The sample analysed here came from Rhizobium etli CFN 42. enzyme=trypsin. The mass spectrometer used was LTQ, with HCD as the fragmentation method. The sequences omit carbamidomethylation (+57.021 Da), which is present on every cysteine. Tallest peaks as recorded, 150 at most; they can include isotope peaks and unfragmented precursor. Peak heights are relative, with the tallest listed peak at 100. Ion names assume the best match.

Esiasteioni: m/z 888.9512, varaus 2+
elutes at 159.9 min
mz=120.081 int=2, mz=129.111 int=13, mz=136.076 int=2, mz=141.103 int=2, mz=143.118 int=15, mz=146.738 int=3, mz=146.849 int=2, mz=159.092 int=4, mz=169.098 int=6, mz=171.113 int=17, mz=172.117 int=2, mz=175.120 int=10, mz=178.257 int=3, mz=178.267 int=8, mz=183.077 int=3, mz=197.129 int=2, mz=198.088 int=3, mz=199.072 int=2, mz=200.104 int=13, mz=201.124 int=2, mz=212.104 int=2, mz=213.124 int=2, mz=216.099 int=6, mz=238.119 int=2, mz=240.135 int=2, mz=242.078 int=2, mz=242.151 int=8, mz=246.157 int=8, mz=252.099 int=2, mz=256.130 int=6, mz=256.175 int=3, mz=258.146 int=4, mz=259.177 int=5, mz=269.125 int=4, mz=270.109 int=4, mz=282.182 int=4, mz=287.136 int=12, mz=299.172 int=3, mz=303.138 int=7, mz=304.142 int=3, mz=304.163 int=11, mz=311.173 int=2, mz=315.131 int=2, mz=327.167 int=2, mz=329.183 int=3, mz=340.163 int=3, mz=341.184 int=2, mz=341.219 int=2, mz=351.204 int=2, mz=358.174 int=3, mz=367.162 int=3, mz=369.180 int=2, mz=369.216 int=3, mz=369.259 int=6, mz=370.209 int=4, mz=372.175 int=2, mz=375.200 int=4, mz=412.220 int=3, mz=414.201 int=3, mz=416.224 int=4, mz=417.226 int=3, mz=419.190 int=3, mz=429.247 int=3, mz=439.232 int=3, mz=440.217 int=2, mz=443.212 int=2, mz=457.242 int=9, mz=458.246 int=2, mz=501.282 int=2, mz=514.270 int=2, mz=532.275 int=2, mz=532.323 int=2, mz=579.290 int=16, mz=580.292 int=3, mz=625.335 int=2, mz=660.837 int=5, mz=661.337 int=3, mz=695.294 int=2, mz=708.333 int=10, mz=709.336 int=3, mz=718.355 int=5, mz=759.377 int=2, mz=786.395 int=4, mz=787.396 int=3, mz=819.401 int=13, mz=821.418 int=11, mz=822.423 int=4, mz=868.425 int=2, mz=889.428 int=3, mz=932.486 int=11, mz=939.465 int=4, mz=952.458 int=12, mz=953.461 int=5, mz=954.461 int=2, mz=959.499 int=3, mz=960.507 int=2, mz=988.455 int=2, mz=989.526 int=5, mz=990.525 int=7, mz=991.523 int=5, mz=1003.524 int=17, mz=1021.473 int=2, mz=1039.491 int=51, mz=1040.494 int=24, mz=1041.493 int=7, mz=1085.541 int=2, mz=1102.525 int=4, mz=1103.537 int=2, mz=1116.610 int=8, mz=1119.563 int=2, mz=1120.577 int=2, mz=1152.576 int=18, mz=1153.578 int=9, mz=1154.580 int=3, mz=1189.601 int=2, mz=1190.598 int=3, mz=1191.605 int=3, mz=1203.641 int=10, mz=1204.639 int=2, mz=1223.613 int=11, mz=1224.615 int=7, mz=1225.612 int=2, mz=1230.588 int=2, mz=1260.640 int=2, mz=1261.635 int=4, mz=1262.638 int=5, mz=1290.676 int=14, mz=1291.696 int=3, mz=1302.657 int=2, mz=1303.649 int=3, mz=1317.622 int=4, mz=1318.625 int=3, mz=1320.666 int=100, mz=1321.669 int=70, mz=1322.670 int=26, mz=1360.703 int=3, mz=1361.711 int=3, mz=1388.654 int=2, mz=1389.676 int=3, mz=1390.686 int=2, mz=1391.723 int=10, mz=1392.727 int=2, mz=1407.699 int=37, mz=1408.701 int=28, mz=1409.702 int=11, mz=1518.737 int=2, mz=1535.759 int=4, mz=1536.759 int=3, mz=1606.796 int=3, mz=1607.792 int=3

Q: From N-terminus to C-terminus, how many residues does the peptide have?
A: 17 residues in total.

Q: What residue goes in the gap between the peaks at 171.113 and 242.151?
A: The residue matching the gap of 71.038 is alanine (A), residue mass 71.037.

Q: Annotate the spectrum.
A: 120.08 [imm(F)] | 141.10 [PA-CO internal] | 143.12 [a2] | 169.10 [PA internal] | 171.11 [b2] | 172.12 [b2 M+1] | 175.12 [y1] | 198.09 [QS-H2O internal] | 200.10 [AQ internal] | 201.12 [IS internal] | 216.10 [QS internal] | 238.12 [SPA-H2O internal] | 242.15 [b3] | 246.16 [y2] | 256.13 [SPA internal] | 269.13 [AQS-H2O internal] | 282.18 [PAI internal] | 287.14 [AQS internal] | 299.17 [VAQ internal] | 358.17 [y3-NH3] | 369.22 [SPAI internal] | 370.21 [b4] | 375.20 [y3] | 429.25 [a5] | 439.23 [b5-H2O] | 440.22 [b5-NH3] | 457.24 [b5] | 458.25 [b5 M+1] | 579.29 [y5] | 580.29 [y5 M+1] | 625.34 [b7] | 660.84 [y12++] | 661.34 [y12++ M+1] | 708.33 [y6] | 709.34 [y6 M+1] | 759.38 [y14-H2O++] | 821.42 [y7] | 822.42 [y7 M+1] | 939.47 [b10-NH3] | 952.46 [y8] | 953.46 [y8 M+1] | 954.46 [y8 M+2] | 1021.47 [y9-H2O] | 1039.49 [y9] | 1040.49 [y9 M+1] | 1041.49 [y9 M+2] | 1152.58 [y10] | 1153.58 [y10 M+1] | 1154.58 [y10 M+2] | 1223.61 [y11] | 1224.62 [y11 M+1] | 1225.61 [y11 M+2] | 1302.66 [y12-H2O] | 1303.65 [y12-NH3] | 1320.67 [y12] | 1321.67 [y12 M+1] | 1322.67 [y12 M+2] | 1389.68 [y13-H2O] | 1390.69 [y13-H2O M+1] | 1407.70 [y13] | 1408.70 [y13 M+1] | 1409.70 [y13 M+2] | 1518.74 [y14-NH3] | 1535.76 [y14] | 1536.76 [y14 M+1] | 1606.80 [y15] | 1607.79 [y15 M+1]

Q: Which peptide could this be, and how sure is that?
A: {"AVAQSPAISMLEGFEAR": "confident, 99%"}

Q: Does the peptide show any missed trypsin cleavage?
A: Zero missed sites.

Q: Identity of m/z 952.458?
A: The signal at m/z 952.458 is annotated y8: the last 8 residues (MLEGFEAR), charge 1+.